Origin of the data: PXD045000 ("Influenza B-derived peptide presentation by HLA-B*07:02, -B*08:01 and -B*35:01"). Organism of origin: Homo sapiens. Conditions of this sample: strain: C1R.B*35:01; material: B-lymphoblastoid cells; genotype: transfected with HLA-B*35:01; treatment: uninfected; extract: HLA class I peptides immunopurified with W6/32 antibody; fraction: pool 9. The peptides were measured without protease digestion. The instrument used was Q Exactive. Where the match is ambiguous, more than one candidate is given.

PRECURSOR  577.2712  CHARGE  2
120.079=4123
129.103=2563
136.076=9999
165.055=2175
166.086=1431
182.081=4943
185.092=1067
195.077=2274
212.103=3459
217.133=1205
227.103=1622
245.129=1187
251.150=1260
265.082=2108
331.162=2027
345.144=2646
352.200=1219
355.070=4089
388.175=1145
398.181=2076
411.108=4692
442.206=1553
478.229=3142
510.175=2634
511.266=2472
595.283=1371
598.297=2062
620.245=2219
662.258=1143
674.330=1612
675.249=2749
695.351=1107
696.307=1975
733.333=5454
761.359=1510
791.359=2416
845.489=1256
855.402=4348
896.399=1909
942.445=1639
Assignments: {"imm(Y)": 136.08, "y1": 182.08, "b2-NH3": 195.08, "b2": 212.10, "y2": 345.14, "internal PYH": 398.18, "internal PYHL": 511.27, "y4": 595.28, "internal PYHLY": 674.33, "internal PSPYHL": 695.35, "b6": 696.31, "y6": 855.40, "y7": 942.45}
Assignment: NPSPYHLYY
Conf.: very strong, 99%
Calculated mass: 1152.5240 Da
Mass error: +3.3 ppm
Backbone bonds with an ion: 6 of 8
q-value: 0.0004
Protein's organism: Homo sapiens
Precursor neutral mass: 1152.528 Da
Residues the ladder does not order: N1-P2, P4-Y5